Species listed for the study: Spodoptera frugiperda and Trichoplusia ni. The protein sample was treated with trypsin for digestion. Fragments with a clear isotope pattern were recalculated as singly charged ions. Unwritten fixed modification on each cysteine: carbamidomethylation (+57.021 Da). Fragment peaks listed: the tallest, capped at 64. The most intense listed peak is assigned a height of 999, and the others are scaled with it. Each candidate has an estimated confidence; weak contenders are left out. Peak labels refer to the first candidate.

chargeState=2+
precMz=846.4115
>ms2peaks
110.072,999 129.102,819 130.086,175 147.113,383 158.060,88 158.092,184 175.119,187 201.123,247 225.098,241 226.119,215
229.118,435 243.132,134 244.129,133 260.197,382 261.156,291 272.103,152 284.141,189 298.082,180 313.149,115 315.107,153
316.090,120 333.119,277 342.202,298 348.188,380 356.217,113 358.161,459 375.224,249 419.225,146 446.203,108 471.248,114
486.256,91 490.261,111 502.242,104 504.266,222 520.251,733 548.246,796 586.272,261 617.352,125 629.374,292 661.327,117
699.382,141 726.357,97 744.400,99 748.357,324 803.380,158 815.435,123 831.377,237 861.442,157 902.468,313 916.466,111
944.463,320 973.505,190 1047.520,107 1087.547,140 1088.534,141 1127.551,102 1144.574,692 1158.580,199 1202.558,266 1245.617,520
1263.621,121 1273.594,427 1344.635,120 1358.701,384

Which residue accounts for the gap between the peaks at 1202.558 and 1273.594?
Subtraction gives 71.036, which matches the residue mass of alanine (A) (71.037).

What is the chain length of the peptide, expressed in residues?
16 residues in total.

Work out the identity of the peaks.
147.113 = y1 +K, 261.156 = y2 +N, 348.188 = y3 +S, 419.225 = y4 +A, 490.261 = y5 +A, 661.327 = y7 +GN, 748.357 = y8 +S, 861.442 = y9 +I, 1047.520 = y10 +W, 1144.574 = y11 +P, 548.246 = b5, 831.377 = b7 +PW, 944.463 = b8 +I, 1202.558 = b11 +SGN, 1273.594 = b12 +A, 1344.635 = b13 +A, 129.102 = y1-18, 130.086 = y1-17, 244.129 = y2-17, 1127.551 = y11-17, 1263.621 = y12-18, 520.251 = a5, 803.380 = a7, 916.466 = a8, 201.123 = int(IS), 229.118 = int(LD), 284.141 = int(PW), 110.072 = immonium H

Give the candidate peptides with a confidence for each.
(pyro)-QALDHPWISGNAASNK, 99%

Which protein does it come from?
Calcium/calmodulin-dependent protein kinase type 1 (LOC118282113, A0A9R0DKQ8, Spodoptera frugiperda), residues 361 to 376; the same sequence is also encoded elsewhere (other genes: 1).

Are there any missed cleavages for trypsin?
None present.

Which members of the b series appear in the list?
b5, b7, b8, b11, b12 and b13.

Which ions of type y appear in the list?
y1, y2, y3, y4, y5, y7, y8, y9, y10 and y11.